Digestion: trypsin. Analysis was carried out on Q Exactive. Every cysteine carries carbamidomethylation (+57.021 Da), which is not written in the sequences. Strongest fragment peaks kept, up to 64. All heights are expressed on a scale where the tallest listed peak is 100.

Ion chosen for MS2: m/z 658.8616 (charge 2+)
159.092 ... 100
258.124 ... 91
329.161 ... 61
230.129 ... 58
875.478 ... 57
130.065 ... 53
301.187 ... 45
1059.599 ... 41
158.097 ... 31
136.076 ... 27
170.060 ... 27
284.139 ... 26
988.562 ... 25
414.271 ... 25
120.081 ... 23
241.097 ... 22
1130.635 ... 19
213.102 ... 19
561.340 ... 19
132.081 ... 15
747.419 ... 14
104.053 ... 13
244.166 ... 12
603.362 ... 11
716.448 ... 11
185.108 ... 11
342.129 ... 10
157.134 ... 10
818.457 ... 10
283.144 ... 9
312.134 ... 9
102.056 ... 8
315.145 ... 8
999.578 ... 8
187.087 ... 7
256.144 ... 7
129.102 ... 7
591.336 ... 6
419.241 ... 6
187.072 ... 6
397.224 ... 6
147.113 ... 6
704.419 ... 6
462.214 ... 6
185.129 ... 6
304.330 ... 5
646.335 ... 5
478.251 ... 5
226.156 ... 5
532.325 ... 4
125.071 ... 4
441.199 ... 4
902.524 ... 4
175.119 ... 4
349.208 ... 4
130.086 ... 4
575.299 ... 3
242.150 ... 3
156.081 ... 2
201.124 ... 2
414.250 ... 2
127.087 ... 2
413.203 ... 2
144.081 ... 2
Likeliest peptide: WAALGAWFLGPK (near certain)
Calculated mass: 1315.7077 Da
Intensity explained: 62%
Cleavages seen: 11 of 11
Precursor neutral mass: 1315.709 Da
Peak assignments:
159.092 ... 100 imm. W
258.124 ... 91 b2
329.161 ... 61 b3
230.129 ... 58 a2
875.478 ... 57 y8
130.065 ... 53 unassigned
301.187 ... 45 y3
1059.599 ... 41 y10
158.097 ... 31 unassigned
136.076 ... 27 unassigned
170.060 ... 27 unassigned
284.139 ... 26 unassigned
988.562 ... 25 y9
414.271 ... 25 y4
120.081 ... 23 imm. F
241.097 ... 22 unassigned
1130.635 ... 19 y11
213.102 ... 19 unassigned
561.340 ... 19 y5
132.081 ... 15 unassigned
747.419 ... 14 y6
104.053 ... 13 unassigned
244.166 ... 12 y2
603.362 ... 11 unassigned
716.448 ... 11 unassigned
185.108 ... 11 unassigned
342.129 ... 10 unassigned
157.134 ... 10 int. AL-CO
818.457 ... 10 y7
283.144 ... 9 unassigned
312.134 ... 9 unassigned
102.056 ... 8 unassigned
315.145 ... 8 int. GAW
999.578 ... 8 unassigned
187.087 ... 7 unassigned
256.144 ... 7 unassigned
129.102 ... 7 y1-H2O
591.336 ... 6 unassigned
419.241 ... 6 unassigned
187.072 ... 6 unassigned
397.224 ... 6 unassigned
147.113 ... 6 y1
704.419 ... 6 unassigned
462.214 ... 6 int. GAWF
185.129 ... 6 int. AL
304.330 ... 5 unassigned
646.335 ... 5 unassigned
478.251 ... 5 unassigned
226.156 ... 5 y2-H2O
532.325 ... 4 unassigned
125.071 ... 4 unassigned
441.199 ... 4 unassigned
902.524 ... 4 unassigned
175.119 ... 4 unassigned
349.208 ... 4 unassigned
130.086 ... 4 y1-NH3
575.299 ... 3 unassigned
242.150 ... 3 int. ALG
156.081 ... 2 unassigned
201.124 ... 2 unassigned
414.250 ... 2 unassigned
127.087 ... 2 unassigned
413.203 ... 2 unassigned
144.081 ... 2 unassigned